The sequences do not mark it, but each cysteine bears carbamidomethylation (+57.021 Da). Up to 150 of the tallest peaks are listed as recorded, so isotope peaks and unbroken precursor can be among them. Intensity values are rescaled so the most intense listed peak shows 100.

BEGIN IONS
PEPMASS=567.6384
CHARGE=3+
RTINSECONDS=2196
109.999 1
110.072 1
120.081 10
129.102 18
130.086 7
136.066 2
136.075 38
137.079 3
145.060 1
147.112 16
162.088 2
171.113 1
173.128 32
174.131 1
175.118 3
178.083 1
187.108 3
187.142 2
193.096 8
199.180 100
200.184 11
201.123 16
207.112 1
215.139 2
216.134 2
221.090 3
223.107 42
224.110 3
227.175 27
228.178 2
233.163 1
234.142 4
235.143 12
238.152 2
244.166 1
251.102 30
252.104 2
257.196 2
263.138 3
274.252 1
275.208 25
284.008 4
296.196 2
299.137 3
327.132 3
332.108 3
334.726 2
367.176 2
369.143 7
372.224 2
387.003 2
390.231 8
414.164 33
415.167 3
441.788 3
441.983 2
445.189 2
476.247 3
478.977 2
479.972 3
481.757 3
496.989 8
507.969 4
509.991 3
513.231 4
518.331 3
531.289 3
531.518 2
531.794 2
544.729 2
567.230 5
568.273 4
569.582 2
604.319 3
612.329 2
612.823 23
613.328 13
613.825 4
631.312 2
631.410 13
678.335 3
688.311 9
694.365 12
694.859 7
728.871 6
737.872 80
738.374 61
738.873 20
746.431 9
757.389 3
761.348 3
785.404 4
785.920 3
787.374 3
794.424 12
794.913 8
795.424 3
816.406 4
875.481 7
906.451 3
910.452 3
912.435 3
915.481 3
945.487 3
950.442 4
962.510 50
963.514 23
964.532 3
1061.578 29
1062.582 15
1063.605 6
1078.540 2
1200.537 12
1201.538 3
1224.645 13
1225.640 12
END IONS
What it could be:
#1 IISYYVSEDLKDKK - 0.99
Formula: C78H125N17O25 | Protein match: Switch-associated protein 70 (SWAP70, Q9UH65) | Protein positions: 238-251 | Taxon: Homo sapiens | Residues the ladder does not order: none
Peak annotations:
mz,ion
147.112,y1
275.208,y2
390.231,y3
518.331,y4
631.410,y5
746.431,y6
875.481,y7
962.510,y8
481.757,y8++
1061.578,y9
531.289,y9++
1224.645,y10
612.823,y10++
694.365,y11++
737.872,y12++
794.424,y13++
227.175,b2
129.102,y1-H2O
130.086,y1-NH3
257.196,y2-H2O
372.224,y3-H2O
187.108,y3-NH3++
945.487,y8-NH3
604.319,y10-NH3++
728.871,y12-H2O++
785.404,y13-H2O++
296.196,b3-H2O
199.180,a2
173.128,int IS-CO
201.123,int IS
223.107,int SY-CO
235.143,int YV-CO
251.102,int SY
263.138,int YV
299.137,int YY-CO
327.132,int YY
332.108,int SED
414.164,int SYY
445.189,int SEDL
513.231,int SYYV
136.075,Imm-Y
137.079,Imm-Y iso1
174.131,int IS-CO iso1
200.184,a2 iso1
224.110,int SY-CO iso1
228.178,b2 iso1
252.104,int SY iso1
415.167,int SYY iso1
531.794,y9++ iso1
613.328,y10++ iso1
613.825,y10++ iso2
738.374,y12++ iso1
738.873,y12++ iso2
963.514,y8 iso1
1062.582,y9 iso1
1225.640,y10 iso1

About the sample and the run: In terms of species, the sample is from Homo sapiens. Acquired with HCD fragmentation.